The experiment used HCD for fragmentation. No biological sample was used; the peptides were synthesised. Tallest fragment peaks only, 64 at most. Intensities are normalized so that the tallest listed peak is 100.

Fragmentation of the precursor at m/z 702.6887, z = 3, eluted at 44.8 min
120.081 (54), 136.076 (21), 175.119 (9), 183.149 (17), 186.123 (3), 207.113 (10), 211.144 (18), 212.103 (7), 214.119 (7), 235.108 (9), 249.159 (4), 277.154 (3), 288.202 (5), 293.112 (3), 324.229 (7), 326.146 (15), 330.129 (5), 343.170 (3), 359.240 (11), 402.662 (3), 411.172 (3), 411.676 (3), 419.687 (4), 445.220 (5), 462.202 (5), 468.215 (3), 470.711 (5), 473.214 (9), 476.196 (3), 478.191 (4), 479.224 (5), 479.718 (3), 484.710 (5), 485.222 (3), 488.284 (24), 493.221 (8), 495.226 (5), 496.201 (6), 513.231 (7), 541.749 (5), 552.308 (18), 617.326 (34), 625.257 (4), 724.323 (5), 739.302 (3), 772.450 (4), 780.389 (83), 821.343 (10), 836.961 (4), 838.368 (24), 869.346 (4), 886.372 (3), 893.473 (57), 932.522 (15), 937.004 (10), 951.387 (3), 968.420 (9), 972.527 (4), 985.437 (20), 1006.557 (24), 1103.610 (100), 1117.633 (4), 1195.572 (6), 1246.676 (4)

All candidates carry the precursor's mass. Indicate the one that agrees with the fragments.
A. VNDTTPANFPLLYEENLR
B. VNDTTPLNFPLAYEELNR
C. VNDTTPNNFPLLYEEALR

VNDTTPNNFPLLYEEALR, labeled C.

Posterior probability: 0.99
Fragment assignments:
120.081: F immonium
136.076: Y immonium
175.119: y1
183.149: internal PL-CO
186.123: a2
211.144: internal PL
212.103: internal PN
214.119: b2
249.159: internal LY-CO
277.154: internal LY
288.202: y2
293.112: internal YE
324.229: internal PLL
326.146: internal PNN
330.129: internal EEA
359.240: y3
473.214: internal PNNF
488.284: y4
513.231: b5-H2O
552.308: y9++
617.326: y5
724.323: b7-H2O
780.389: y6
838.368: b8-H2O
893.473: y7
985.437: b9-H2O
1006.557: y8
1103.610: y9
1195.572: b11-H2O